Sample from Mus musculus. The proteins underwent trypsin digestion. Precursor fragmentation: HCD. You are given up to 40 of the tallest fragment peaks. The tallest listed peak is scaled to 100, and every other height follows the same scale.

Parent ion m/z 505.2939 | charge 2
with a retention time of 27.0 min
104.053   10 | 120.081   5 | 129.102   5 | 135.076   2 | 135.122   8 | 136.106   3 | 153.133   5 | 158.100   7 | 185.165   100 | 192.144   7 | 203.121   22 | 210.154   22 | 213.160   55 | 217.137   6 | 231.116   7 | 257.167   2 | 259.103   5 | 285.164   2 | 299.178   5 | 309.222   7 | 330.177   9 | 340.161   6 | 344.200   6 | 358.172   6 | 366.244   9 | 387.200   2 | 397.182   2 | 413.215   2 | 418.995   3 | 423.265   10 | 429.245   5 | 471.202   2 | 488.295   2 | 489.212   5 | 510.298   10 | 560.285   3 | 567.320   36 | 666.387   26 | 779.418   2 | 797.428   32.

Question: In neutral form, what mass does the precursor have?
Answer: Taking the proton mass 1.00728 off the m/z and then multiplying by 2 gives 1008.573 Da.

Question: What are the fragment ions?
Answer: 104.053 (Imm-M), 135.122 (y1-H2O), 136.106 (y1-NH3), 153.133 (y1), 185.165 (a2), 192.144 (y2-H2O), 203.121 (internal MV-CO), 210.154 (y2), 213.160 (b2), 231.116 (internal MV), 259.103 (internal GSGG), 309.222 (y3), 344.200 (b3), 366.244 (y4), 423.265 (y5), 510.298 (y6), 567.320 (y7), 666.387 (y8), 779.418 (y9-H2O), 797.428 (y9)

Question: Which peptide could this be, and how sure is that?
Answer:
* VIMVGSGGVGK[+6.0201] (99%)

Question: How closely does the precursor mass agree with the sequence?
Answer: The theoretical value, m/z 505.2939, yields a relative error of -0.1 ppm.

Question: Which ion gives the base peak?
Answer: m/z 185.165: a2, the first 2 residues (VI), charge 1+, minus CO.

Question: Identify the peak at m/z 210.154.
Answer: The identity of the m/z 210.154 peak is y2: the last 2 residues (GK), charge 1+.